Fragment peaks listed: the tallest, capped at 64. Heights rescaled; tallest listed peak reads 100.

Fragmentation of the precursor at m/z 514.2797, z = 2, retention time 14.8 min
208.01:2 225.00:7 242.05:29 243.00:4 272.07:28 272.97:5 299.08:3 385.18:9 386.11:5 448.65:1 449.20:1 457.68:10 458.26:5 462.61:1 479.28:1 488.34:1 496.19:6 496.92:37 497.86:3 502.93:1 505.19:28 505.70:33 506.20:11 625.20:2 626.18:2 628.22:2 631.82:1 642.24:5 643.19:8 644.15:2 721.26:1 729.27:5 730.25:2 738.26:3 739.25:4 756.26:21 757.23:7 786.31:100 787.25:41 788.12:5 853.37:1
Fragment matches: y2 (272.07), y5 (628.22), y6 (729.27), y7 (786.31), y9²⁺ (457.68), b3 (242.05), b4 (299.08), b8 (756.26), b9 (853.37), b3-NH3 (225.00), b8-H2O (738.26), b8-NH3 (739.25), y7-H2O²⁺ or y7-NH3²⁺ (385.18), precursor-H2O²⁺ (505.19), y6 M+1 (730.25), b8 M+1 (757.23), y7 M+1 (787.25)
Proposed sequence: LGAGTPCRPR
Confidence: 70%
Other candidates: NAAEELKPR, probability 5%

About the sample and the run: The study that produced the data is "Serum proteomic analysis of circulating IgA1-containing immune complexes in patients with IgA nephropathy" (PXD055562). This one is from Homo sapiens. Conditions of this sample: material: blood serum; extract: polymeric IgA1 fraction. The digestion used trypsin. The instrument used was LTQ Orbitrap Velos. Fragments were measured at unit resolution, so match them within 0.5 m/z.